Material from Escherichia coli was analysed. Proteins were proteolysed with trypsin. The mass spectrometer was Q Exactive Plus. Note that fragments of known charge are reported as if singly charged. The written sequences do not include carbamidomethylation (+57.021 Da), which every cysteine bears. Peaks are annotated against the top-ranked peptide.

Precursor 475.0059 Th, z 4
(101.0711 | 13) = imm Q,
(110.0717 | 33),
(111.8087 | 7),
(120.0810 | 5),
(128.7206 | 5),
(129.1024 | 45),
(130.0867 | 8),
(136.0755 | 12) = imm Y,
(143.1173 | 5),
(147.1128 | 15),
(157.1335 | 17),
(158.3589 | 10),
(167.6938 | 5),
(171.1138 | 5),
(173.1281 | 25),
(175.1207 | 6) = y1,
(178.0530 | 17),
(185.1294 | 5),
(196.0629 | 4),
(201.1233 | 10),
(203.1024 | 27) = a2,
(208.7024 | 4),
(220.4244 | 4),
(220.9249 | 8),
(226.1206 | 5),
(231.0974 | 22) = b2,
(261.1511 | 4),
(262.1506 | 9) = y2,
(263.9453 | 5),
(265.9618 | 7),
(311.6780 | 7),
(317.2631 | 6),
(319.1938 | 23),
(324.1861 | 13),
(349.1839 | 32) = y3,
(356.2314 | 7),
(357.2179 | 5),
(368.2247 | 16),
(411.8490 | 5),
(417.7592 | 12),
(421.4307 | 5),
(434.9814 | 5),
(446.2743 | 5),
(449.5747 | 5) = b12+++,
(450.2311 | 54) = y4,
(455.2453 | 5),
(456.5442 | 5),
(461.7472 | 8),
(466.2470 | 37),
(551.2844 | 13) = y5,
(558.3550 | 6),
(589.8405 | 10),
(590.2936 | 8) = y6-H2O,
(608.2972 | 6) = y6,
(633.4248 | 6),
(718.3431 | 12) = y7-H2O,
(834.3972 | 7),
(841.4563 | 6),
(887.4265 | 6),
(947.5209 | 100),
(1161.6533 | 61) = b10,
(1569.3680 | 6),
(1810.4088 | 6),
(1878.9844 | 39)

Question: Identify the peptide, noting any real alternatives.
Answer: TEKKYIVALDQGTTSSR
Estimated probability: 99%

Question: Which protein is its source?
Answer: Glycerol kinase (glpK, P0A6F4), residues 2 to 18.